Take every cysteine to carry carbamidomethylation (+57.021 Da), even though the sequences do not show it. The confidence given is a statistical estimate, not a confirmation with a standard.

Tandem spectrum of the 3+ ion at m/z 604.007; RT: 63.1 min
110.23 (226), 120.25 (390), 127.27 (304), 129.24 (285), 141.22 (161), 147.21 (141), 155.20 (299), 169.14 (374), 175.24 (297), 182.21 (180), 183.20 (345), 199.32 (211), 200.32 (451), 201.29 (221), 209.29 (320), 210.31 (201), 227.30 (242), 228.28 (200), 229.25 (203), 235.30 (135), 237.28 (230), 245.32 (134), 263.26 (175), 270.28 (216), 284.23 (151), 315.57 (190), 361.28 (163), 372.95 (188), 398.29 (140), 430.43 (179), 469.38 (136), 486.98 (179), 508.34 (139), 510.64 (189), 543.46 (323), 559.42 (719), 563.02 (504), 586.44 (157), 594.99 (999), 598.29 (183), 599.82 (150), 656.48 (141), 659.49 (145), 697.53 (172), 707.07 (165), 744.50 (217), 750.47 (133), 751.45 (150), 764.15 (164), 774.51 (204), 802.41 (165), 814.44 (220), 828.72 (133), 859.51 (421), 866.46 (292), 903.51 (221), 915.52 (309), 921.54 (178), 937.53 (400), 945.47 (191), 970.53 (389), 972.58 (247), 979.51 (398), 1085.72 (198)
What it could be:
1. GPENTLILIDGKPVTSR (99%)
Modifications: none
Calculated monoisotopic mass: 1808.9996 Da
Intensity explained: 31%
Bonds covered: 12 of 16
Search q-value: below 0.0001
Observed mass: 1808.999 Da
Order taken from the database: G1-P2, G11-K12, P13-V14, T15-S16
Peak labels:
* 127.27 = a2
* 155.20 = b2
* 175.24 = y1
* 182.21 = y3 2+
* 284.23 = b3
* 372.95 = y7 2+
* 398.29 = b4
* 430.43 = y8 2+
* 486.98 = y9 2+
* 543.46 = y10 2+
* 559.42 = y5
* 598.29 = parent-H2O 3+
* 599.82 = y11 2+
* 656.48 = y12 2+
* 707.07 = y13 2+
* 744.50 = y7
* 764.15 = y14 2+
* 828.72 = y15 2+
* 859.51 = y8
* 972.58 = y9
* 1085.72 = y10

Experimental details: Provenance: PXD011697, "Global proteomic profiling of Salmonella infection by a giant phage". The protease used was trypsin. Run on Orbitrap Fusion Lumos. Low-resolution MS/MS; allow 0.5 m/z on fragment masses.